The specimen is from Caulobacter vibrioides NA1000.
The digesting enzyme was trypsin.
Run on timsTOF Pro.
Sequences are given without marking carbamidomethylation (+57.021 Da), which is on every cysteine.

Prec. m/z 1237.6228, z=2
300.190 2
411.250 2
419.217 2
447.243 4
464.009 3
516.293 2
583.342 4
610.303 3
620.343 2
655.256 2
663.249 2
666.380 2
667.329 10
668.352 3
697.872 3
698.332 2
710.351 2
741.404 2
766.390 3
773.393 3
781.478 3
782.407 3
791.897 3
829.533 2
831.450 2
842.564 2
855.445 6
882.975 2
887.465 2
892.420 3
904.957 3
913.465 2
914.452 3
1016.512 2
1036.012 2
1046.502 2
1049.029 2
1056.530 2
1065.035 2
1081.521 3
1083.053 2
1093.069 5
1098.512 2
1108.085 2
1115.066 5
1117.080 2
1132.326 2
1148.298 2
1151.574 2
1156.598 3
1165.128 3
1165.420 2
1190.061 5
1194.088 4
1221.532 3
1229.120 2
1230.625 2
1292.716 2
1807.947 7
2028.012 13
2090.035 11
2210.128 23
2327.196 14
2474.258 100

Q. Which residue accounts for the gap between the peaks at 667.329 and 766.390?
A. Peak-to-peak difference 99.061; matches valine (V), residue mass 99.068.

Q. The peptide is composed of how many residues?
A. Residue count: 25.

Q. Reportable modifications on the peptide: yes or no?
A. No, none to report.

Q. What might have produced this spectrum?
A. TVLAPTSAHGTNPATAAFVGYTVVE
ID confidence: 99%

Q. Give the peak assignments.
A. int TVV (300.190) | y(4)+ (447.243) | b(6)+ (583.342) | y(5)+ (610.303) | y(6)+ (667.329) | b(15)++ (710.351) | b(8)+ (741.404) | y(7)+ (766.390) | y(8)+ (913.465) | b(22)-NH3++ (1056.530) | b(22)++ (1065.035) | y(11)+ (1156.598) | prec-NH3++ (1229.120) | b(13)-NH3+ (1230.625) | b(19)+ (1807.947) | b(21)+ (2028.012) | y(21)+ (2090.035) | b(23)-H2O+ (2210.128) | b(24)+ (2327.196) | prec+ (2474.258)

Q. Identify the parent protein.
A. Probable glycine dehydrogenase (decarboxylating) subunit 2 (gcvPB, Q9A354), residues 188 to 212.

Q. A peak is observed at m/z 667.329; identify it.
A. Assignment for m/z 667.329: y(6)+, i.e. the last 6 residues (GYTVVE), charge 1+.

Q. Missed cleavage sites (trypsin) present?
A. No missed cleavages.